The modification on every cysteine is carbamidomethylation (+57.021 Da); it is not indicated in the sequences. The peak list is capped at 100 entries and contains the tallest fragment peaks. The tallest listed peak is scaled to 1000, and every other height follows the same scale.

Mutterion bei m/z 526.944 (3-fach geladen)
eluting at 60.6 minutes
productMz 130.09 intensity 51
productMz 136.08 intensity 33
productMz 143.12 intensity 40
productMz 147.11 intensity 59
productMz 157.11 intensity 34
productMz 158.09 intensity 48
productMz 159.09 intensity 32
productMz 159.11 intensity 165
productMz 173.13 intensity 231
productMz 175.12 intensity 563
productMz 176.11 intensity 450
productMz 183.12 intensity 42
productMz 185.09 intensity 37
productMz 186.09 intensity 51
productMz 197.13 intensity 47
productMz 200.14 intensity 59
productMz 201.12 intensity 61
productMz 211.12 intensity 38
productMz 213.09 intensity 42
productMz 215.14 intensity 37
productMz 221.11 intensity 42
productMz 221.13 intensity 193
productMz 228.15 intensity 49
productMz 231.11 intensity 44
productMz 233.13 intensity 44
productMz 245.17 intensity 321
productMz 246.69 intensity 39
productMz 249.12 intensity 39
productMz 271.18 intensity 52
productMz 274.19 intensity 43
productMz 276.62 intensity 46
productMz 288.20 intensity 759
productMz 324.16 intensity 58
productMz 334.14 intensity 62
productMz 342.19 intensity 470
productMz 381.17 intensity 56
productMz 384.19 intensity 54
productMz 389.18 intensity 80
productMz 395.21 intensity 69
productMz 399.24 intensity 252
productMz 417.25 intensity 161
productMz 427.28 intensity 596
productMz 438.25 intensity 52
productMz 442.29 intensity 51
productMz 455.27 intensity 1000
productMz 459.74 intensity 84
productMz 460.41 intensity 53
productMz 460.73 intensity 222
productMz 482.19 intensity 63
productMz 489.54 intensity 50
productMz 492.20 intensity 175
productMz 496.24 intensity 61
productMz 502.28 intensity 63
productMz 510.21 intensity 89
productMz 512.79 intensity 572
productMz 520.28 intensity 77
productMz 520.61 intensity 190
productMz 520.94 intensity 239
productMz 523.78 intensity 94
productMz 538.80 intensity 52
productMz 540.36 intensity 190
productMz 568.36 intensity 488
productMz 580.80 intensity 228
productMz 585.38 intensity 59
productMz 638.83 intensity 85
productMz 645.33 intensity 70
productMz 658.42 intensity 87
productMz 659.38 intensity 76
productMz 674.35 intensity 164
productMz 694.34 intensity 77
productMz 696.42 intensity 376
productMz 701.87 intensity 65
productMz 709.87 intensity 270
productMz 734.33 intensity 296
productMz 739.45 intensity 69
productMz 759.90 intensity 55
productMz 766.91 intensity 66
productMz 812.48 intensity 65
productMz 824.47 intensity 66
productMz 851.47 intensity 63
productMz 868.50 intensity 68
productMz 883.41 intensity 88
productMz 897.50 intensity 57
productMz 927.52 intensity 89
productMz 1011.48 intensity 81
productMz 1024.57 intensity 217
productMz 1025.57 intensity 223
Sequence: RANLLQAEIEELR + an aluminium ion in place of three protons (+23.958 Da) (site open) (90%)
Fragment ions: b4 455.27, y2 288.20, a4 427.28, y1 175.12, b5 568.36, b3 342.19, b6 696.42, y3-H2O 399.24, p-H2O^3 520.94, b8^2 460.73, a5 540.36, y3 417.25, y7 883.41, y8 1011.48, b12-NH3^2 694.34, y5 659.38, y2-NH3 271.18, b4-NH3 438.25, b2 228.15, y1-NH3 158.09, b2-NH3 211.12, y1-H2O 157.11

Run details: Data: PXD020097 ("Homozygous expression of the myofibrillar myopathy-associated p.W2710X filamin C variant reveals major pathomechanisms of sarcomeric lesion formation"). Taxon: Mus musculus. Sample details: material: soleus muscle fiber sarcoplasm, laser-microdissected; extract: tryptic digest. Cleaved with trypsin. Instrument used: Q Exactive.